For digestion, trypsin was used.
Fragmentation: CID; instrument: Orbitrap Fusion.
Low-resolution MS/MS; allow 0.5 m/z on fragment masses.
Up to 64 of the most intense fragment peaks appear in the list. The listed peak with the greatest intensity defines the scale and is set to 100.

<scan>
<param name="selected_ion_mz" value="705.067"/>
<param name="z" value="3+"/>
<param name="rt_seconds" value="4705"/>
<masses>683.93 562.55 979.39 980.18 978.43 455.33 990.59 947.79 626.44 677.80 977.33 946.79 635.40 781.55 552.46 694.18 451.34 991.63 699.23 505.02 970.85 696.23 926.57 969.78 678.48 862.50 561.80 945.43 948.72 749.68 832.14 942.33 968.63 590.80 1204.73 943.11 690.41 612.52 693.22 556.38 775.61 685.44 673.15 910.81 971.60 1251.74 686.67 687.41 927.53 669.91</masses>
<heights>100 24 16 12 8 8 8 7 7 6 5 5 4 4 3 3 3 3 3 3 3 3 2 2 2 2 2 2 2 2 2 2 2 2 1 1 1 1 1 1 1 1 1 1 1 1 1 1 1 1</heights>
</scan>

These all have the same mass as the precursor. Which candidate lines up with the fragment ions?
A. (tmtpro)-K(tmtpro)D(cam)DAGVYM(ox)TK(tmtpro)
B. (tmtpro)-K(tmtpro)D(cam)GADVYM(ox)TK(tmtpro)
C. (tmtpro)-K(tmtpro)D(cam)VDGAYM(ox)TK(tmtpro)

Selected: C, (tmtpro)-K(tmtpro)D(cam)VDGAYM(ox)TK(tmtpro).

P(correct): 0.90
Annotation: 451.34 is y1; 552.46 is y2; 862.50 is y4; 990.59 is y6; 455.33 is b2^2+; 505.02 is b3^2+; 562.55 is b4^2+; 626.44 is b6^2+; 781.55 is b8^2+